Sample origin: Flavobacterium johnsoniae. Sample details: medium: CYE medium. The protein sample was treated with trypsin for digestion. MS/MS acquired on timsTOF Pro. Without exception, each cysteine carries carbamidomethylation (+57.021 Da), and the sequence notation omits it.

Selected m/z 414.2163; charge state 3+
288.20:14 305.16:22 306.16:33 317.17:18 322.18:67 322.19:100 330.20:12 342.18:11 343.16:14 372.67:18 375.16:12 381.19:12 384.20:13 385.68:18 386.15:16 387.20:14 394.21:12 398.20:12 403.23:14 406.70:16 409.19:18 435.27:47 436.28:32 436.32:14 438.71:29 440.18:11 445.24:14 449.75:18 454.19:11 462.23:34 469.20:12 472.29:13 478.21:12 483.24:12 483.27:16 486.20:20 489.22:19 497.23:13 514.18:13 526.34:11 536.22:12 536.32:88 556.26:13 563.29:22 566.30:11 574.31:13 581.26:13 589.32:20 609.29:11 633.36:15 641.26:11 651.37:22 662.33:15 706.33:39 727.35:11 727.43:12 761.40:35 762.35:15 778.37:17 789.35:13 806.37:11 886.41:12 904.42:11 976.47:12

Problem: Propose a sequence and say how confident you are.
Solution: FKADENTIFR
Probability correct: 99%

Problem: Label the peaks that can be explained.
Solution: 305.16: y2-17, 317.17: y5-17(2+), 322.19: y2, 435.27: y3, 438.71: y7-18(2+), 462.23: b4, 483.24: y8(2+), 536.32: y4, 761.40: y6-18, 778.37: a7, 789.35: b7-17, 806.37: b7

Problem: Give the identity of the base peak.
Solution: The peak at m/z 322.19 comes from y2, that is, the last 2 residues (FR), charge 1+.

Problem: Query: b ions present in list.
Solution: b4 and b7.

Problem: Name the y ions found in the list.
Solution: y2, y3, y4 and y8.